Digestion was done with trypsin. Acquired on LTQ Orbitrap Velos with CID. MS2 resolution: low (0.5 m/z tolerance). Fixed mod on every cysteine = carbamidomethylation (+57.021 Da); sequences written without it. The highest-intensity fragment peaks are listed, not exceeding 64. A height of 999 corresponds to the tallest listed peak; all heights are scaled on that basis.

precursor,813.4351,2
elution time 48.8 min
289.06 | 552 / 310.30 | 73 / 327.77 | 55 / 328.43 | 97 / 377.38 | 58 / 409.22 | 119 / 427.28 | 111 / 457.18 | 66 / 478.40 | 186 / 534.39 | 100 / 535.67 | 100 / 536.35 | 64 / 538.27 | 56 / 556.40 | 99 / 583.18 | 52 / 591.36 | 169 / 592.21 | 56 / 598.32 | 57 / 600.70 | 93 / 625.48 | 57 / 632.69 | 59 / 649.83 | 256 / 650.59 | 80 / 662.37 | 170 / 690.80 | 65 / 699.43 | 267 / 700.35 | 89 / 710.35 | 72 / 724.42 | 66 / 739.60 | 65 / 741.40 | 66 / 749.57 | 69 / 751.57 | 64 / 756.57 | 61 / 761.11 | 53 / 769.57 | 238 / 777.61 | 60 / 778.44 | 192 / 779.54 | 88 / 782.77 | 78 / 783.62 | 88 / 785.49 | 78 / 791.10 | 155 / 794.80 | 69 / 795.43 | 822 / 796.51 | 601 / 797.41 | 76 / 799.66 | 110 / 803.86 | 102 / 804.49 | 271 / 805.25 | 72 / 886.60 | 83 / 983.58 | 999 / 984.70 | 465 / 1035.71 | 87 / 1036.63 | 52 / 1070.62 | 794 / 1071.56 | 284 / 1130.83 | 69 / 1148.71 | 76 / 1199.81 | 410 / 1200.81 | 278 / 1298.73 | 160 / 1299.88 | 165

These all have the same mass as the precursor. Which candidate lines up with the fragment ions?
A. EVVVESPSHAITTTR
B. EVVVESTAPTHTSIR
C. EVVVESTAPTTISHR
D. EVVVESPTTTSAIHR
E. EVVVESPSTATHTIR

Answer: A, EVVVESPSHAITTTR. Count the b and y ions that match: 20 for A, 11 for B, 11 for C, 15 for D and 13 for E.

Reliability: 90%
Annotation: 377.38 = y3; 478.40 = y4; 591.36 = y5; 662.37 = y6; 886.60 = y8; 983.58 = y9; 1070.62 = y10; 1199.81 = y11; 600.70 = y11²⁺; 1298.73 = y12; 649.83 = y12²⁺; 699.43 = y13²⁺; 328.43 = b3; 427.28 = b4; 556.40 = b5; 1035.71 = b10; 1148.71 = b11; 310.30 = b3-H2O; 409.22 = b4-H2O; 538.27 = b5-H2O; 804.49 = precursor-H2O²⁺; 592.21 = y5+i; 984.70 = y9+i; 1036.63 = b10+i; 1071.56 = y10+i; 1200.81 = y11+i; 1299.88 = y12+i